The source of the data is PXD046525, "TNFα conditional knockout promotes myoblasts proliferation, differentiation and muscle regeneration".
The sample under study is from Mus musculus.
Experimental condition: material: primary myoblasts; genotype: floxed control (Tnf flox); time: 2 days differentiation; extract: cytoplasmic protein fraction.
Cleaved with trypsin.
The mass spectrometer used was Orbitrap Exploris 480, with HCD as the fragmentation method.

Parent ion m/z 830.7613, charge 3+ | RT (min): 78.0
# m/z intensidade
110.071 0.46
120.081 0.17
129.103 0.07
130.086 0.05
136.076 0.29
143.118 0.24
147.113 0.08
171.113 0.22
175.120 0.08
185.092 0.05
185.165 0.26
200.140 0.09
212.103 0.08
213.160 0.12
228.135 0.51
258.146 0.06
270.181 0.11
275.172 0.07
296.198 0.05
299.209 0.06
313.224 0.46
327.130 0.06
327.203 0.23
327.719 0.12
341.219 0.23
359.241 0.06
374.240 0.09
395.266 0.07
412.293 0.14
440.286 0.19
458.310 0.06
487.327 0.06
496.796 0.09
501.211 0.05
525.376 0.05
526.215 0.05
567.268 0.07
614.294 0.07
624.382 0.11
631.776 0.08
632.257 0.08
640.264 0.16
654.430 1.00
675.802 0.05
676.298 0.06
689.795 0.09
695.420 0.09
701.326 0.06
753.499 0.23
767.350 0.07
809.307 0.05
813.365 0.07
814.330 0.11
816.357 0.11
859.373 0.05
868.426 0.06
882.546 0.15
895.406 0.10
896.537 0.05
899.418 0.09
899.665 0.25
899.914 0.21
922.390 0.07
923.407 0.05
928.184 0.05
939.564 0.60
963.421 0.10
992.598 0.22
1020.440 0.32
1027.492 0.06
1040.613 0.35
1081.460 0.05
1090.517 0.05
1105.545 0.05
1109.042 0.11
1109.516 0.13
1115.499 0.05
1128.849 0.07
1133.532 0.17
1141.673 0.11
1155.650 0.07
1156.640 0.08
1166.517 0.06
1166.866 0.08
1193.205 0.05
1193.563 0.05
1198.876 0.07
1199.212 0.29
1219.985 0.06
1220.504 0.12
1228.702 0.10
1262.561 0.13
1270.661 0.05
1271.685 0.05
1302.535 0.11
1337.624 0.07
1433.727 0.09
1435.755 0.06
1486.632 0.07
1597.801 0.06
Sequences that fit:
1) FSHELSDFGLESTTGEVPVVAIR - 90%
Modifications: none
Calculated mass: 2489.2438 Da
Error: +7.3 ppm
Intensity explained: 37%
Protein's organism: Mus musculus
Cleavage: one end was not made by the enzyme
Residues whose order the peaks leave open: F1-E4, S12-T13, P18-V19, A21-I22
Fragment matches: 110.071 (Imm-H), 120.081 (Imm-F), 175.120 (y(1)), 270.181 (int VVA), 296.198 (int VPV), 327.719 (y(6)^2), 359.241 (y(3)), 395.266 (int VPVV), 458.310 (y(4)), 501.211 (b(4)), 567.268 (b(10)^2), 614.294 (b(5)), 654.430 (y(6)), 701.326 (b(6)), 753.499 (y(7)), 767.350 (b(14)-18^2), 816.357 (b(7)), 882.546 (y(8)), 939.564 (y(9)), 963.421 (b(8)), 1020.440 (b(9)), 1040.613 (y(10)), 1133.532 (b(10)), 1228.702 (y(12)), 1262.561 (b(11))